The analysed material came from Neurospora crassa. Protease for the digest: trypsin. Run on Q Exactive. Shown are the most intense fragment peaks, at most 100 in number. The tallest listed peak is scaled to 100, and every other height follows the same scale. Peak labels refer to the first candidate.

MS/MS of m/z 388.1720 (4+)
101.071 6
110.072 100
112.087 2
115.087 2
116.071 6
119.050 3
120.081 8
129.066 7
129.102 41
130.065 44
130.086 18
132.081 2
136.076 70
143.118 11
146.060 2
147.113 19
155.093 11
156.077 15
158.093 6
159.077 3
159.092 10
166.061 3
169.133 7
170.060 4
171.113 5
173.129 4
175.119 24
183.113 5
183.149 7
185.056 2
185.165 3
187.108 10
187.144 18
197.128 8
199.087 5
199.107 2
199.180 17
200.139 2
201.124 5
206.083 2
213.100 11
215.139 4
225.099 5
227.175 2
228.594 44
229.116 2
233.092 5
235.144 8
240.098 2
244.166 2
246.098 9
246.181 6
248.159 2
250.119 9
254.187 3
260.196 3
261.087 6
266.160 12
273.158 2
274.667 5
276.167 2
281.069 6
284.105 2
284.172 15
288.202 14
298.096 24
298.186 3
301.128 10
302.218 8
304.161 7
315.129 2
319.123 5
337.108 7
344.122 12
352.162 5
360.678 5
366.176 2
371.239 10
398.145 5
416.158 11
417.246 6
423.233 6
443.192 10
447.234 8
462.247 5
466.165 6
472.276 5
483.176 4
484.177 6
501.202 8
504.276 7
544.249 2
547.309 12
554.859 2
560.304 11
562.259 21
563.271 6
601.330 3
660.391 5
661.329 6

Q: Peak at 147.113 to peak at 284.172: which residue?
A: The gap equals 137.059 and corresponds to histidine (H), which has a residue mass of 137.059.

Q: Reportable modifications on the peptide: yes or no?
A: Yes, the following: carbamidomethylation on C2.

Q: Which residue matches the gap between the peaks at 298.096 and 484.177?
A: The gap equals 186.081 and corresponds to tryptophan (W), which has a residue mass of 186.079.

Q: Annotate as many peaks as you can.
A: 147.113: y1, 284.172: y2, 447.234: y3, 562.259: y4, 661.329: y5, 298.096: b2, 484.177: b3, 129.102: y1-H2O, 130.086: y1-NH3, 266.160: y2-H2O, 544.249: y4-H2O, 466.165: b3-H2O, 416.158: DYH internal, 101.071: immonium Q, 110.072: immonium H, 136.076: immonium Y, 159.092: immonium W

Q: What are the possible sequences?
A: HC(cam)WQNYVDYHK
Probability: 0.99
Lower-ranked matches: n/a

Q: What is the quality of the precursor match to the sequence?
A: The error is +1.3 ppm, given a calculated m/z of 388.1715.

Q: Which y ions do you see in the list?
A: y1, y2, y3, y4 and y5.

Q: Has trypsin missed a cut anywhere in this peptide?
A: Missed sites: 0.